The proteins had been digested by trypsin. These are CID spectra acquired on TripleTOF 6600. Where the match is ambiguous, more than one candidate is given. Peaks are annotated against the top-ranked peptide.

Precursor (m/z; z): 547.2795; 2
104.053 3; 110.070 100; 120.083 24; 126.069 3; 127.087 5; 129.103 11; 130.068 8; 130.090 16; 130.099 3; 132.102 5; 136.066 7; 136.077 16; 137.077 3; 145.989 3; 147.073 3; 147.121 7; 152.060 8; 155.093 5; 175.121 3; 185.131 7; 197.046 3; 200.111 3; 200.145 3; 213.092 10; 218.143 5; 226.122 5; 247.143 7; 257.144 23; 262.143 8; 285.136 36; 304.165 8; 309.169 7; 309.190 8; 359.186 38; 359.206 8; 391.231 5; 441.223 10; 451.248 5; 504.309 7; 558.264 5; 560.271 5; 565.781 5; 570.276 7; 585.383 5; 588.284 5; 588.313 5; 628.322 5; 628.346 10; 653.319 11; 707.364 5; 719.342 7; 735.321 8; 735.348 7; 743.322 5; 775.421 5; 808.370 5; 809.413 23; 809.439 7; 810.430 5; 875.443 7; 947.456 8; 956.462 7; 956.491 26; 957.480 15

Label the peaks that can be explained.
immonium H at 110.070, immonium F at 120.083, y1-H2O at 129.103, internal VF at 247.143, a2 at 257.144, y2 at 262.143, b2 at 285.136, internal FGV at 304.165, y3 at 359.186, b4 at 441.223, b5-H2O at 570.276, b5 at 588.284, y5 at 653.319, a6 at 707.364, b6 at 735.348, y7 at 809.413, b8 at 947.456, y8 at 956.491

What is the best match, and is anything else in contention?
HFGVFFPDK, confident, 99%

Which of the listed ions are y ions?
y2, y3, y5, y7 and y8.

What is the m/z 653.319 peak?
m/z: 653.319 | Ion: y5 | Description: the last 5 residues (FFPDK), charge 1+

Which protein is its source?
glucan endo-1,3-beta-D-glucosidase (LOC115723486, A0AB40EB13), residues 323 to 331; the same sequence is also encoded elsewhere (other genes: 1).

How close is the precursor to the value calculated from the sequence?
The calculated m/z is 547.2769, so the error is +4.7 ppm.